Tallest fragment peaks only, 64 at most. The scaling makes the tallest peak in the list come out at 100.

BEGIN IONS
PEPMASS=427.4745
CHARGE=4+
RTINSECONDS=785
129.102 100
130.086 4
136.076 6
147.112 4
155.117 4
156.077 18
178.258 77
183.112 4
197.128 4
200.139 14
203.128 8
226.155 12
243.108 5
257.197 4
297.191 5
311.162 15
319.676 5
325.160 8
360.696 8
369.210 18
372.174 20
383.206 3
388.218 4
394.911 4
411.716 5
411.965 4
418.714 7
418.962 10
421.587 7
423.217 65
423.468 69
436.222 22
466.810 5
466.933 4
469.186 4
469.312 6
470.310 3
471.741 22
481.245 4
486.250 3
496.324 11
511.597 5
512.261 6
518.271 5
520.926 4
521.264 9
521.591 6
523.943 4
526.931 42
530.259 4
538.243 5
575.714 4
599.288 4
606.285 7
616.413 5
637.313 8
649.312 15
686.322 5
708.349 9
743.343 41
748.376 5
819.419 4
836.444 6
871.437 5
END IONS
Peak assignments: {"immonium Y": 136.076, "y(1)": 156.077, "y(2)": 243.108, "b(5)-NH3++": 325.160, "y(7)++": 372.174, "b(6)++": 383.206, "precursor-NH3++++": 423.217, "precursor-NH3++++ isotope": 423.468, "y(8)++": 436.222, "y(9)++": 471.741, "b(4)-NH3": 486.250, "y(14)+++": 526.931, "internal SRMY": 538.243, "y(5)": 599.288, "b(5)-NH3": 649.312, "y(6)": 686.322, "y(7)": 743.343, "b(6)-NH3": 748.376, "b(7)-NH3": 819.419, "b(7)": 836.444, "y(8)": 871.437}
Peptide call: KSRMYVAKGSARESH
P(correct): 0.99
Elemental formula: C71H119N25O22S
Monoisotopic mass: 1705.8682 Da
Share of listed intensity explained: 46%
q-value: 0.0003
Precursor neutral mass: 1705.869 Da
Order not fixed by the main ion series: S2-V6, A11-E13

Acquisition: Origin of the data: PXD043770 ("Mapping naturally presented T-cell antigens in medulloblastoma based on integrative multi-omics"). organism=Homo sapiens. Recorded for this sample: material: brain tumor tissue; clinical group: medulloblastoma; extract: HLA class II immunoprecipitation (Tü39 and L243). Enzyme: none (no digestion step). Fragment spectra were generated by HCD and measured on Orbitrap Fusion Lumos.